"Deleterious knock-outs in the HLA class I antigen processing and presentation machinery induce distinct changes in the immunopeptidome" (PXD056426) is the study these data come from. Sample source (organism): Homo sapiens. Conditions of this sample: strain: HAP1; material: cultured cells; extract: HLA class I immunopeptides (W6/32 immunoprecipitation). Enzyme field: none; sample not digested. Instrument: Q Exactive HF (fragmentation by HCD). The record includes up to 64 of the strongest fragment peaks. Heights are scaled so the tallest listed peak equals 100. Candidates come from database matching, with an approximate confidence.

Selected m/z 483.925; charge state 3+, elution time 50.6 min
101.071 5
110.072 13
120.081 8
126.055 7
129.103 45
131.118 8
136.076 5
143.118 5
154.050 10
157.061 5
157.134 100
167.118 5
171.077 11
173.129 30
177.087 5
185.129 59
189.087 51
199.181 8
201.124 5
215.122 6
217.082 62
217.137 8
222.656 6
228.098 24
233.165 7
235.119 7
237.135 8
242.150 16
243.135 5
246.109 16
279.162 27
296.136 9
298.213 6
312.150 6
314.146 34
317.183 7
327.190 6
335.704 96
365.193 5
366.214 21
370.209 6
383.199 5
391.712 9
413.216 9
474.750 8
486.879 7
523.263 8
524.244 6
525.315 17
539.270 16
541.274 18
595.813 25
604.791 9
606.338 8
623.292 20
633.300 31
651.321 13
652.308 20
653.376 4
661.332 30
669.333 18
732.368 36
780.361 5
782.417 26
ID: KMIEYDPERRL
Estimated probability: 0.99
Molecular formula: C63H104N18O19S
Calculated monoisotopic mass: 1448.7446 Da
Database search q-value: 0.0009
From protein: H/ACA ribonucleoprotein complex subunit DKC1 (DKC1, O60832)
Protein's organism: Homo sapiens
Observed mass: 1448.753 Da
Order not fixed by the main ion series: Y5-D6, P7-E8, R9-L11
Peak assignments:
m/z 136.08: immonium Y
m/z 222.66: y3++
m/z 327.19: y5-NH3++
m/z 335.70: y5++
m/z 474.75: y7++
m/z 539.27: y8++
m/z 595.81: y9++
m/z 651.32: b10-NH3++
m/z 653.38: y5-NH3
m/z 661.33: y10++
m/z 780.36: b6